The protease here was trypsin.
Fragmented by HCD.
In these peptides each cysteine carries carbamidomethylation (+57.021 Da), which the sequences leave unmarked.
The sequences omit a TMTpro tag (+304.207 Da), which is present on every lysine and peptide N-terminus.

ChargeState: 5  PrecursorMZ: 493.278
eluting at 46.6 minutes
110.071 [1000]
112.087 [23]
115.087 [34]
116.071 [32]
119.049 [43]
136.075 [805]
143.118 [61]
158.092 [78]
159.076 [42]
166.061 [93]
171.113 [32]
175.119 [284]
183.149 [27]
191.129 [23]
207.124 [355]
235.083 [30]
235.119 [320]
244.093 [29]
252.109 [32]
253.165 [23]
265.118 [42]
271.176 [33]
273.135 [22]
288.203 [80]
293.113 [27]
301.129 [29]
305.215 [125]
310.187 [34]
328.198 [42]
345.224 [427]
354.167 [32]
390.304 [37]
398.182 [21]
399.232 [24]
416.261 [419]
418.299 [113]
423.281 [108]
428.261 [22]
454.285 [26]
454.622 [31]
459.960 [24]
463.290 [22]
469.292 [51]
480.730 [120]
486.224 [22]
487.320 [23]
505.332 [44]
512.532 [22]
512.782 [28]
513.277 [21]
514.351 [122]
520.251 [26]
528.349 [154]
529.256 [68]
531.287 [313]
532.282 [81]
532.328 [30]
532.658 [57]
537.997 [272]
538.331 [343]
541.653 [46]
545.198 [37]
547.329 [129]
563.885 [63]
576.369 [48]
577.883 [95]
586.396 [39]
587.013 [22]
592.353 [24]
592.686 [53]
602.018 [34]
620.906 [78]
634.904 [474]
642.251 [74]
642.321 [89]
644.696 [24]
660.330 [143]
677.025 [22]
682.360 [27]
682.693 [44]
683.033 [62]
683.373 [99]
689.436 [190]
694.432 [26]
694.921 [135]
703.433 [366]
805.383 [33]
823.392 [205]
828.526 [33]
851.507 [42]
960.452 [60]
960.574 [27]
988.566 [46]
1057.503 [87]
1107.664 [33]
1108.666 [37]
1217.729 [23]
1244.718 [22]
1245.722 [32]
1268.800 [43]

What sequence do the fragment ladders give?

Precursor at m/z 493.278 and 5+, hence neutral mass 2461.354 Da.

We read the y series from the C-terminus, starting from water plus a proton (19.018):
y1 175.119: +156.101 = R
y2 288.203: +113.084 = L/I
y3 345.224: +57.021 = G
y4 416.261: +71.037 = A
y5 531.287: +115.026 = D
y6 660.330: +129.043 = E
y7 823.392: +163.062 = Y
y8 960.452: +137.060 = H
y9 1057.503: +97.051 = P
From the last y ion to the whole peptide (MH+): 1404.86 = residues left unassigned

The b series is read from the N-terminus and starts from a proton (1.007):
b1 418.299: +417.292 = L/I with the terminal +304.21
b2 505.332: +87.033 = S
b3 576.369: +71.037 = A
b? 1268.800: +692.431 = residues left unassigned

The complement of y 1057.503 lies 137.07 from b 1268.800: H

Combined: LSA[692.431 Da]HPHYEDAGLR. These steps give only the mass of each gap. L stands for leucine or isoleucine, which have the same mass.

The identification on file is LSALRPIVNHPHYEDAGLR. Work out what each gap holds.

692.431 Da is LRPIVN, whose residues add up to 692.433.
Total: 2461.351 Da calculated, 2461.354 Da from the precursor.

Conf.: 99%
Interpreted peaks: 175.119 [y1], 288.203 [y2], 345.224 [y3], 416.261 [y4], 531.287 [y5], 660.330 [y6], 823.392 [y7], 960.452 [y8], 480.730 [y8 2+], 1057.503 [y9], 529.256 [y9 2+], 682.360 [y18 3+], 418.299 [b1], 505.332 [b2], 576.369 [b3], 423.281 [b5 2+], 528.349 [b7 2+], 577.883 [b8 2+], 1268.800 [b9], 634.904 [b9 2+], 703.433 [b10 2+], 469.292 [b10 3+], 547.329 [b12 3+], 644.696 [b14 3+], 683.033 [b15 3+], 158.092 [y1-NH3], 271.176 [y2-NH3], 328.198 [y3-NH3], 399.232 [y4-NH3], 513.277 [y5-H2O], 642.321 [y6-H2O], 805.383 [y7-H2O], 520.251 [y9-H2O 2+], 487.320 [b2-H2O], 828.526 [b5-NH3], 463.290 [b6-NH3 2+], 694.432 [b10-H2O 2+], 694.921 [b10-NH3 2+], 390.304 [a1], 143.118 [internal GL-CO], 159.076 [internal SA], 171.113 [internal GL], 207.124 [internal HP-CO], 235.119 [internal HP], 244.093 [internal DAG], 252.109 [internal NH], 265.118 [internal YE-CO], 273.135 [internal HY-CO], 293.113 [internal YE], 301.129 [internal HY], 398.182 [internal PHY], 428.261 [internal SALR], 545.198 [internal HYED], 642.251 [internal PHYED], 110.071 [immonium H], 112.087 [immonium R-NH3], 136.075 [immonium Y], 305.215 [intact tag], 682.693 [y18 3+ M+1], 683.373 [b15 3+ M+1]